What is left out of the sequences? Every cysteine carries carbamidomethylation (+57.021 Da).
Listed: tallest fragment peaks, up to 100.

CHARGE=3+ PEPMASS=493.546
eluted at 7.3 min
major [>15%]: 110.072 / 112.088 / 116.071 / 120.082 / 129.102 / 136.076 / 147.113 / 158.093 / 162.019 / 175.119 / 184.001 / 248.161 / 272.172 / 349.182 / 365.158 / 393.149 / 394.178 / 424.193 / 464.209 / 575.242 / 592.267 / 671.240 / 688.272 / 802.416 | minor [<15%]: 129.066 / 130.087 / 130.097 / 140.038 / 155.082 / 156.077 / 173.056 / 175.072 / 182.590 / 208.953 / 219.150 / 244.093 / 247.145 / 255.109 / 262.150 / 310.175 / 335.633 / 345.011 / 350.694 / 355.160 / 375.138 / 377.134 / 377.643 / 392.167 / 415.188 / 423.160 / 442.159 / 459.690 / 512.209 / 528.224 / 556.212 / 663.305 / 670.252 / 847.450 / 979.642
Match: QGSHYDQAQDSSR
Est. probability: 99%
Next best: none close
Mods: none | Elemental formula: C58H87N21O25 | Monoisotopic mass: 1477.6182 Da | Intensity explained: 46% | Bond coverage: 7 of 12 | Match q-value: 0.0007 | Protein: Filaggrin (FLG, P20930) | Location: 2115-2127 | Species: Homo sapiens | Order taken from the database: Q1-D6
Peak labels: 110.072 (Imm-H) | 112.088 (Imm-R-17) | 136.076 (Imm-Y) | 158.093 (a(2)) | 175.072 (internal-SS) | 175.119 (y(1)) | 244.093 (internal-DQ) | 255.109 (b(3)-18) | 262.150 (y(2)) | 335.633 (b(6)-18^2+) | 349.182 (y(3)) | 392.167 (b(4)-18) | 393.149 (b(4)-17) | 464.209 (y(4)) | 556.212 (b(5)-17) | 575.242 (y(5)-17) | 592.267 (y(5)) | 663.305 (y(6)) | 670.252 (b(6)-18) | 671.240 (b(6)-17) | 688.272 (b(6))

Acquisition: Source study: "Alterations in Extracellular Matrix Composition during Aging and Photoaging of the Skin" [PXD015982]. The sample originates from Homo sapiens. Conditions of this sample: material: skin, inner arm (sun-protected). For digestion, trypsin was used. MS used: LTQ Orbitrap Velos.